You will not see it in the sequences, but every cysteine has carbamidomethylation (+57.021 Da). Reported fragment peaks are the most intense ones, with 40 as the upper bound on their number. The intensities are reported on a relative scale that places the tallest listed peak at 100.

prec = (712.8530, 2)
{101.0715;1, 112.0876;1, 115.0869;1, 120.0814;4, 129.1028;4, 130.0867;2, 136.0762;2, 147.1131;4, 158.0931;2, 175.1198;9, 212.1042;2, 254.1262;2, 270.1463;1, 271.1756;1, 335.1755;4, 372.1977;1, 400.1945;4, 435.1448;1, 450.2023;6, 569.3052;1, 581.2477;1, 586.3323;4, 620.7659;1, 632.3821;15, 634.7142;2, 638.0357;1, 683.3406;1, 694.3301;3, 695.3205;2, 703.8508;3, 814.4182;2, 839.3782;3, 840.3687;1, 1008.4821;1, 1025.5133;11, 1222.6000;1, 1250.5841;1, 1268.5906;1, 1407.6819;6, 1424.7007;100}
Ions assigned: 175.12 = y(1); 586.33 = y(6); 814.42 = y(8); 1025.51 = y(10); 400.19 = b(3); 839.38 = b(7); 1250.58 = b(12); 158.09 = y(1)-NH3; 271.18 = y(2)-NH3; 569.31 = y(6)-NH3; 1008.48 = y(10)-NH3; 372.20 = a(3); 1222.60 = a(12); 703.85 = p-H2O²⁺; 1424.70 = p; 212.10 = internal PGG; 112.09 = immonium R-NH3
Putative peptide: (ac)-SNRPNNNPGGSLR (confidence 0.90)
PTMs: acetylation on the N-terminus | Elemental formula: C56H93N23O21 | Precursor mass error: -0.1 ppm | Explained intensity: 69% | Cleavages seen: 4 of 12 | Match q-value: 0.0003

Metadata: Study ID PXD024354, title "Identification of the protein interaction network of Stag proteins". Taxonomy: Homo sapiens. Experimental condition: strain: HCT116 RAD21-mAID-mClover OsTIR1; material: chromatin-bound protein immunoprecipitate. Enzymatic digestion was performed using trypsin. Which instrument? Q Exactive. The software merged each recognised isotope cluster into one peak at charge 1.